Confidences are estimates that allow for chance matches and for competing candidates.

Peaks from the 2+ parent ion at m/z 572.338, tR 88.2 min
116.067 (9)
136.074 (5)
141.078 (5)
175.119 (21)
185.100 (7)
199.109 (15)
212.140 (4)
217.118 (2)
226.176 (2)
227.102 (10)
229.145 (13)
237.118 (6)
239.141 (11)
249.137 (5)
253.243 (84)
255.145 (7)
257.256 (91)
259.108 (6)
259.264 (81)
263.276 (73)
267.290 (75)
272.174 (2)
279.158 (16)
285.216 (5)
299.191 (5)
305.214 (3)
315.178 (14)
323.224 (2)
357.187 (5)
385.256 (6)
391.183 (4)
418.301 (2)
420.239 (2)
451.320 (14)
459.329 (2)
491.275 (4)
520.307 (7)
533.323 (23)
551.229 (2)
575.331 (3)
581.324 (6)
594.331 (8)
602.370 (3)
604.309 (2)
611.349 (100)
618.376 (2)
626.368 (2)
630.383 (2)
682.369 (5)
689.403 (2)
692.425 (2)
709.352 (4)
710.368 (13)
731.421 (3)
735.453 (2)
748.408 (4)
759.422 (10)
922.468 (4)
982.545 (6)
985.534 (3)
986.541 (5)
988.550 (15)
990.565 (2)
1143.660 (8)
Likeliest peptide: [TMTpro]-LDPELPR - probable
Molecular formula: C45[13C]7H87N11[15N]2O15; Calculated monoisotopic mass: 1142.6620 Da; Bonds covered: 6 of 6; Measured neutral mass: 1142.661 Da; Order not fixed by the main ion series: none
Identified fragments: 175.119 = y(1); 249.137 = y(4)-NH3²⁺; 255.145 = y(2)-NH3; 272.174 = y(2); 305.214 = cleaved tag; 385.256 = y(3); 418.301 = b(1); 533.323 = b(2); 594.331 = y(5)-NH3; 611.349 = y(5); 630.383 = b(3); 709.352 = y(6)-NH3; 759.422 = b(4)

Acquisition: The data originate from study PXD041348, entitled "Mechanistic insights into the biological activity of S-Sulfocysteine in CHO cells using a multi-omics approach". Material from Cricetulus griseus was analysed. Experimental condition: run type: fraction series; strain: CHO-K1 GS; material: cells; extract: tryptic peptides, high pH reversed-phase fraction; fraction: fraction 2. Proteins were subjected to digestion with trypsin. The mass spectrometer used for acquisition was timsTOF Pro.